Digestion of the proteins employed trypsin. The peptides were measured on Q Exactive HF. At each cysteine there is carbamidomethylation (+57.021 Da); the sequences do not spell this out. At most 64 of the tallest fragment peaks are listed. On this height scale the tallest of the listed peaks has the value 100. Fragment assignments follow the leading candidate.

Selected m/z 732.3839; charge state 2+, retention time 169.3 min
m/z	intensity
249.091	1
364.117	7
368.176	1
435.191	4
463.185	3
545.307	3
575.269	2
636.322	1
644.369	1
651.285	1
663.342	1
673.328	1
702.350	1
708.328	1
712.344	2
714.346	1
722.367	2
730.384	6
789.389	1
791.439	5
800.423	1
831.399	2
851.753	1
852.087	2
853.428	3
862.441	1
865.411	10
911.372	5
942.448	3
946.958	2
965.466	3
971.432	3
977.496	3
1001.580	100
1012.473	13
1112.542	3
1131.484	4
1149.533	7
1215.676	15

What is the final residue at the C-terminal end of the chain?
R, that is, arginine.

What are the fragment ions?
* 545.307 = y5
* 644.369 = y6 +V
* 791.439 = y7 +F
* 1001.580 = y9 +PI
* 1215.676 = y11 +DV
* 249.091 = b2 +TM[+15.9949]
* 364.117 = b3 +D
* 463.185 = b4 +V
* 673.328 = b6 +PI
* 435.191 = a4

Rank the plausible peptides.
TM[+15.9949]DVPIFVGIAER [high]

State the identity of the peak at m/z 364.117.
The peak at m/z 364.117 is assigned to b3, which represents the first 3 residues (TMD), charge 1+.

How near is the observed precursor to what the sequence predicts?
Theory gives m/z 732.3818; the error is then +2.9 ppm.

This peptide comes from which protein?
Immune mapped protein 2 N-terminal domain-containing protein (BN1205_057070, B9PWR9, Toxoplasma gondii), residues 203 to 215.